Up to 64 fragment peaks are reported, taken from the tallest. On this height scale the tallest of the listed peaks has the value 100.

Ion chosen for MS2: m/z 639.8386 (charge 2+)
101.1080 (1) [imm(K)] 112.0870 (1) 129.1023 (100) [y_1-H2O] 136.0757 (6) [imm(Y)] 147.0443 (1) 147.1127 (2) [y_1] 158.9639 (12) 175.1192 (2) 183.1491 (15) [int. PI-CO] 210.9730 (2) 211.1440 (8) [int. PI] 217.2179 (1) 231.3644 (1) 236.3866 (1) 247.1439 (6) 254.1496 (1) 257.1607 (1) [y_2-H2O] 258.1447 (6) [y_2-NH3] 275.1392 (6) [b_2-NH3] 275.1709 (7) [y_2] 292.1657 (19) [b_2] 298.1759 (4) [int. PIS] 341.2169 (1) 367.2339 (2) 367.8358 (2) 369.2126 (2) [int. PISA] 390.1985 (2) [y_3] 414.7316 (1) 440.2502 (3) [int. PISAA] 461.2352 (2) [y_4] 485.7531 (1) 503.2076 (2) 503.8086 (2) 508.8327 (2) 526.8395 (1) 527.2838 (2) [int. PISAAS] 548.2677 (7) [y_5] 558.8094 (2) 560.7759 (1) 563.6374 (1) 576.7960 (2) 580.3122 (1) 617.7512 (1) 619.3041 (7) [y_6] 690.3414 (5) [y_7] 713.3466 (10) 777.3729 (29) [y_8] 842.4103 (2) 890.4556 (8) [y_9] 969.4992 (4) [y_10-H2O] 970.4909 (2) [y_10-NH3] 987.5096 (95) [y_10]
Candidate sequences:
- YKPISAASADQK: confident
Modifications: none
Chemical formula: C56H91N15O19
Calculated mass: 1277.6616 Da
Error: +0.8 ppm
Protein match: Blue (Type 1) copper domain-containing protein (NVIE_029580, A0A060HUZ2)
Location: 44-55
Protein's organism: Nitrososphaera viennensis
Precursor neutral mass: 1277.663 Da
Stretches of unproven order: Y1-K2

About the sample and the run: Derived from Nitrososphaera viennensis EN76. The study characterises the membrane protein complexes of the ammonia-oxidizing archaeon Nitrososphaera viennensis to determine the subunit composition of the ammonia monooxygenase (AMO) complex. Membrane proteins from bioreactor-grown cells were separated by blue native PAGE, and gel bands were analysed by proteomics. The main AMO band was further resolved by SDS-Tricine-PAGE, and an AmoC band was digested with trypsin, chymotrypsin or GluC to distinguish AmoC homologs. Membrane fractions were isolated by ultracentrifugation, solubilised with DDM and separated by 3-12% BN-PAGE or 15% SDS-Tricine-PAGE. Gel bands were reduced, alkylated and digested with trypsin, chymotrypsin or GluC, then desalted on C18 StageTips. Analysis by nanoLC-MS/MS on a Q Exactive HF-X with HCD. Conditions of this sample: strain: EN76; material: membrane fraction; medium: freshwater medium with ammonium chloride and pyruvate; setting: continuous bioreactor culture; extract: n-dodecyl-beta-D-maltoside solubilised membrane proteins, gel bands. Digestion of the proteins employed trypsin. Where isotope peaks gave a fragment's charge, it was converted to its singly charged m/z.